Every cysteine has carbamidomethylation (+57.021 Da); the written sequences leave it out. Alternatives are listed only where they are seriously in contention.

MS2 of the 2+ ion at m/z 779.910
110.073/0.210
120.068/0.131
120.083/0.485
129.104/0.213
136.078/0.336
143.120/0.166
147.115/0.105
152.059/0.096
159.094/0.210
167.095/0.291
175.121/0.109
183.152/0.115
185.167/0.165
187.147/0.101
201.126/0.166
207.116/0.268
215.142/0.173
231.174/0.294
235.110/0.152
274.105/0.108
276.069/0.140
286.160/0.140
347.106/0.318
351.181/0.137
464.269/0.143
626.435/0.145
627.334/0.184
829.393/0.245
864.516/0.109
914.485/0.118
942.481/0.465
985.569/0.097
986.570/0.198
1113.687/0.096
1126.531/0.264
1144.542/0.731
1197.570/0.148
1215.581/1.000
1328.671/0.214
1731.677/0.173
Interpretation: VNHLYSDLSDALVI (confident)
PTMs: none | Formula: C70H111N17O23 | Monoisotopic mass: 1557.8039 Da | Share of listed intensity explained: 53% | Bonds covered: 8 of 13 | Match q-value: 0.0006 | Taxon: Mus musculus | Cleavage: one end was not made by the enzyme | Order not shown by the fragments: V1-H3, S6-D7, S9-D10, V13-I14
Assignments: 1215.58 b11, 1144.54 b10, 942.48 b8, 136.08 imm Y, 231.17 y2, 1126.53 b10-H2O, 829.39 b7, 1328.67 b12, 110.07 imm H, 627.33 b5, 201.13 int LS, 1197.57 b11-H2O, 464.27 b4, 351.18 b3, 914.49 a8, 274.11 int SDA

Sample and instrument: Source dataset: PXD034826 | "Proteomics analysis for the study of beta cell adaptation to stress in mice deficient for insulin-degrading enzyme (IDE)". Biological source: Mus musculus. The sample: strain: NOD; material: pancreatic islets. enzyme=trypsin. The instrument in this experiment was timsTOF. Fragment m/z values are singly charged equivalents where a charge could be assigned, and as recorded otherwise.